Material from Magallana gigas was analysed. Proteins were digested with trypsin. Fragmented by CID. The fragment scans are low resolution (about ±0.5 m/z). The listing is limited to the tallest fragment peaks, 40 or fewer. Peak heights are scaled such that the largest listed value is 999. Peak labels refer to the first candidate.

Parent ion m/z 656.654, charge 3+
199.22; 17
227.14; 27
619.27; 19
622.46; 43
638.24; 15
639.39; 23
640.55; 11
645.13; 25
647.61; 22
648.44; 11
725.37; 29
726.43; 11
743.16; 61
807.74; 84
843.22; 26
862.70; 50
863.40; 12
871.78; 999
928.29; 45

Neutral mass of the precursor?
1966.940 Da, calculated as (m/z − 1.00728) × 3.

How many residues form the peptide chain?
Its length is 16 residues.

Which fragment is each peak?
- b2, 227.14
- b11(2+), 622.46
- y5, 725.37
- y5 isotope, 726.43
- y11(2+), 743.16
- y12(2+), 807.74
- y13(2+), 843.22
- y14(2+), 871.78
- y15(2+), 928.29

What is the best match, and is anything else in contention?
LLGAEYQMHTVSNYWR
Conf.: 99%
Alternative assignments: none close